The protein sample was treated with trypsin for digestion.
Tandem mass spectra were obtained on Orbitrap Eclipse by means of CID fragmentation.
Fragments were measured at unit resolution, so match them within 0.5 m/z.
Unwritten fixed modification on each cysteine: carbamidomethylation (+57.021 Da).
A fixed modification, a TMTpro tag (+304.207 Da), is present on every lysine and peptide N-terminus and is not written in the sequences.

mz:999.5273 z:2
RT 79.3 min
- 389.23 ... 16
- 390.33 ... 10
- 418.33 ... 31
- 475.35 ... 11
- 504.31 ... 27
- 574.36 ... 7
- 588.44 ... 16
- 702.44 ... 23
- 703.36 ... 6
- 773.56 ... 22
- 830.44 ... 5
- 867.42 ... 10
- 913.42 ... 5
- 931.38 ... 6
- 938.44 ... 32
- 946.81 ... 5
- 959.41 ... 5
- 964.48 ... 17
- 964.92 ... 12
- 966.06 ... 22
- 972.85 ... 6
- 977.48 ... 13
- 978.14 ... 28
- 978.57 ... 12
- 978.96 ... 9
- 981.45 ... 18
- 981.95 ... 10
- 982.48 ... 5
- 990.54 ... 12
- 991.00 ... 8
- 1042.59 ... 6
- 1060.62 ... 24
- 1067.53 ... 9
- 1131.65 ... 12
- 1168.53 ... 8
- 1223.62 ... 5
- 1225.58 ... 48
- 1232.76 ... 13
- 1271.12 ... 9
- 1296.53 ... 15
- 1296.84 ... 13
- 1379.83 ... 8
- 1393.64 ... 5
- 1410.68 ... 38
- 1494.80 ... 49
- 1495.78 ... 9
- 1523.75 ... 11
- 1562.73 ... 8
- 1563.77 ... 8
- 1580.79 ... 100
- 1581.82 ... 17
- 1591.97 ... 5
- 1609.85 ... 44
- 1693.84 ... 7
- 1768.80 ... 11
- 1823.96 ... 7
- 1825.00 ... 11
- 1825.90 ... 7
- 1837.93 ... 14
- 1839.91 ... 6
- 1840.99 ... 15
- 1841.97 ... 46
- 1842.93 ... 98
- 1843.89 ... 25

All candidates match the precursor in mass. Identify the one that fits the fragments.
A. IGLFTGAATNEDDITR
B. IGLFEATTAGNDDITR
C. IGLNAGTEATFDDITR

Answer C: IGLNAGTEATFDDITR. b and y ions with a match: 13 for A, 12 for B and 25 for C.

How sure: very strong
Assigned peaks: y3 = 389.23, b1 = 418.33, b2 = 475.35, y4 = 504.31, b3 = 588.44, b4 = 702.44, b4 iso1 = 703.36, b5 = 773.56, b6 = 830.44, y7 = 867.42, b7-H2O = 913.42, y8 = 938.44, precursor-H2O²⁺ = 990.54, b8-H2O = 1042.59, b8 = 1060.62, y9 = 1067.53, b9 = 1131.65, y10 = 1168.53, y11 = 1225.58, b10 = 1232.76, y12 = 1296.53, b11 = 1379.83, y13-NH3 = 1393.64, y13 = 1410.68, b12 = 1494.80, b12 iso1 = 1495.78, y14 = 1523.75, y15-H2O = 1562.73, y15 = 1580.79, y15 iso1 = 1581.82, b13-H2O = 1591.97, b13 = 1609.85, b15 = 1823.96